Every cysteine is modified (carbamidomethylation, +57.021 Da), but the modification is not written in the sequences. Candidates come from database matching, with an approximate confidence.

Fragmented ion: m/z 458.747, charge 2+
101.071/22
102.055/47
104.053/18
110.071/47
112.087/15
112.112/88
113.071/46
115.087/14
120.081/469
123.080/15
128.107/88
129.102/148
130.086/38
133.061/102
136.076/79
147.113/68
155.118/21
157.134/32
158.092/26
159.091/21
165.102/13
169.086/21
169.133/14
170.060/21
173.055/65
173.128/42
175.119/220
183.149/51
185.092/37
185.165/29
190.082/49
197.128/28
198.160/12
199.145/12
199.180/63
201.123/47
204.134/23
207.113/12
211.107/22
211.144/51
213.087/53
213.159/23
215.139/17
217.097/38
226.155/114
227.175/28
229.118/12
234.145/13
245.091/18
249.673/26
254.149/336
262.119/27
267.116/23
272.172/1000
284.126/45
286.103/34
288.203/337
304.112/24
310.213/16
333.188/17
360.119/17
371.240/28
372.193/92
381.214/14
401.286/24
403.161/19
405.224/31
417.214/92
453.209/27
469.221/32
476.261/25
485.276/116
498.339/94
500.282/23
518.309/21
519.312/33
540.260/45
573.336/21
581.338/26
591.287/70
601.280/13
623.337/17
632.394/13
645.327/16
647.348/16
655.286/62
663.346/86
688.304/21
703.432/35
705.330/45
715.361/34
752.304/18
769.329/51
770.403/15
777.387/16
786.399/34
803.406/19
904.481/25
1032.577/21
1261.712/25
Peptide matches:
1. [+26.0157]-INYLDPR (very likely)
Modified residues: an acetaldehyde adduct on the N-terminus
Monoisotopic mass: 915.4814 Da
Intensity explained: 36%
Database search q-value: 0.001
Precursor neutral mass: 915.479 Da
Interpreted peaks:
| m/z | ion |
|---|---|
| 272.172 | y2+ |
| 254.149 | b2+ |
| 175.119 | y1+ |
| 226.155 | a2+ |
| 417.214 | b3+ |
| 112.112 | a1+ |
| 663.346 | y5+ |
| 136.076 | Imm-Y |
| 158.092 | y1-NH3+ |
| 500.282 | y4+ |
| 777.387 | y6+ |
| 645.327 | b5+ |
| 112.087 | Imm-R-NH3 |

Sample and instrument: Species: Nicotiana benthamiana. The sample: material: leaf nuclear fractions and isolated Cajal bodies; extract: fluorescence-activated sorted nuclei and particles, crosslink reversed; method: label-free, Orbitrap Exploris 480, top20 HCD; pooled peak list. Proteins were cut into peptides with trypsin. Peaks come from MaxQuant's processed lists, in which most multiply charged fragments are given as 1+.